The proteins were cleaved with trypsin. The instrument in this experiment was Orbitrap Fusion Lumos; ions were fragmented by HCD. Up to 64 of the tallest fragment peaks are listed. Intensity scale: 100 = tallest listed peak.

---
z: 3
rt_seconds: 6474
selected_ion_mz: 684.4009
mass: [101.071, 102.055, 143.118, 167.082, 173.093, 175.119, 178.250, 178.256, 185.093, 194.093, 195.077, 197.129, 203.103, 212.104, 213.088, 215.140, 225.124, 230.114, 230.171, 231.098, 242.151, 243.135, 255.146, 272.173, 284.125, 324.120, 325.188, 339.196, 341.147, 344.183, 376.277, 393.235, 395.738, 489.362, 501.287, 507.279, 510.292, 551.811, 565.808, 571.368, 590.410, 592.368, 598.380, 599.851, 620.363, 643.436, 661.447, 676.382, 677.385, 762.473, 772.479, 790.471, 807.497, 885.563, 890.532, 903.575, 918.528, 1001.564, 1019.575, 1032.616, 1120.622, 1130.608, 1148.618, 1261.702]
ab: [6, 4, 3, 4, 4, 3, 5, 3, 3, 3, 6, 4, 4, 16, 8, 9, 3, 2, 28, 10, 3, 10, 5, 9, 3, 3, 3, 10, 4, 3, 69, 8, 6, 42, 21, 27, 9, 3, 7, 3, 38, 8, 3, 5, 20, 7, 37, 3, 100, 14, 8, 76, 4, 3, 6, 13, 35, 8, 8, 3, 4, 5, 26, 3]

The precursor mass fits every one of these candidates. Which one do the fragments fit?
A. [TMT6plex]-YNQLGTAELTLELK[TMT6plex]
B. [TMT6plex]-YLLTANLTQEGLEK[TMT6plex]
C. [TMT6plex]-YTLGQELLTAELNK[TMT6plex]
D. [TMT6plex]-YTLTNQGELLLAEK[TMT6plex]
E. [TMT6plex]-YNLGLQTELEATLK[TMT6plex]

E.

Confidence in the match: very strong
Fragment annotation: immonium Q (101.07) | immonium E (102.06) | int AT (173.09) | int TL-H2O (197.13) | int TE-CO (203.10) | int QT-H2O (212.10) | int TE-H2O (213.09) | int TL (215.14) | int EL-H2O (225.12) | int QT (230.11) | cleaved tag (230.17) | int TE (231.10) | int LQ (242.15) | int EL (243.14) | int TEL (344.18) | y_1 (376.28) | b_1 (393.24) | y_2 (489.36) | b_2 (507.28) | y_3 (590.41) | a_3 (592.37) | b_3 (620.36) | y_4-H2O (643.44) | y_4 (661.45) | b_4 (677.39) | a_5 (762.47) | y_5-H2O (772.48) | b_5 (790.47) | y_6-H2O (885.56) | a_6 (890.53) | y_6 (903.58) | b_6 (918.53) | b_7-H2O (1001.56) | b_7 (1019.58) | y_7 (1032.62) | a_8 (1120.62) | b_8-H2O (1130.61) | b_8 (1148.62) | b_9 (1261.70)